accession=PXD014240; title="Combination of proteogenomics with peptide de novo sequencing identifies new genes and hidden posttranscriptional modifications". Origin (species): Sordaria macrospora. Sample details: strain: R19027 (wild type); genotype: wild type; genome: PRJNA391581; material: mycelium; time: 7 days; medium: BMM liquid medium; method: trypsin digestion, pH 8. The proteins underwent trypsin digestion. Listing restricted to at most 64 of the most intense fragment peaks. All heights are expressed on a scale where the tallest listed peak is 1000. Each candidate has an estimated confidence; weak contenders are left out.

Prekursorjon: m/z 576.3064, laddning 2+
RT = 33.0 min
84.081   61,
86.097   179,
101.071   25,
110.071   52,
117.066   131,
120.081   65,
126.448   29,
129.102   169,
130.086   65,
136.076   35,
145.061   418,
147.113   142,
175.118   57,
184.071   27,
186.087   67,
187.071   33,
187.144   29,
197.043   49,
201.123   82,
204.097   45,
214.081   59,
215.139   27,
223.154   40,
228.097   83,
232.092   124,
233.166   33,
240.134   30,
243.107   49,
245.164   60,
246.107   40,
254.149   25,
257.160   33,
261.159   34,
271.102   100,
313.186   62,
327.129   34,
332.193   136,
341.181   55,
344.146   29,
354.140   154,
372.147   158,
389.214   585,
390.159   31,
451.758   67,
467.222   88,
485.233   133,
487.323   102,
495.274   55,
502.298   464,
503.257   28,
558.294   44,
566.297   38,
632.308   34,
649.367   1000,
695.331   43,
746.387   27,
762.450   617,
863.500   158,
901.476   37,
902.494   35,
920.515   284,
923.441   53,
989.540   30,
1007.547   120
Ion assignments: 147.113 is y(1) +K, 332.193 is y(3) +GQ, 389.214 is y(4) +G, 502.298 is y(5) +L, 649.367 is y(6) +F, 762.450 is y(7) +L, 863.500 is y(8) +T, 920.515 is y(9) +G, 1007.547 is y(10) +S, 145.061 is b(2) +SG, 232.092 is b(3) +S, 390.159 is b(5) +GT, 129.102 is y(1)-18, 130.086 is y(1)-17, 257.160 is y(2)-18, 451.758 is y(9)-18^2, 989.540 is y(10)-18, 495.274 is y(10)-18^2, 214.081 is b(3)-18, 271.102 is b(4)-18, 372.147 is b(5)-18, 485.233 is b(6)-18, 632.308 is b(7)-18, 117.066 is a(2), 204.097 is a(3), 186.087 is internal GQ, 187.144 is internal TL-28, 215.139 is internal TL, 228.097 is internal SGT-18, 233.166 is internal LF-28, 243.107 is internal GGQ, 246.107 is internal SGT, 261.159 is internal LF, 84.081 is K-17 immonium, 86.097 is L/I immonium, 101.071 is Q immonium, 120.081 is F immonium
Ranking:
* SGSGTLFLGGQK: very high, 99%
Formula: C50H82N14O17
Calculated monoisotopic mass: 1150.5982 Da
Backbone bonds with an ion: 9 of 11
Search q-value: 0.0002
Source protein: T-complex protein 1 subunit alpha (SMACR_01159, A0A8S8ZE46)
Position in protein: 8-19
Species: Sordaria macrospora
Order not fixed by the main ion series: S1-G2, G10-Q11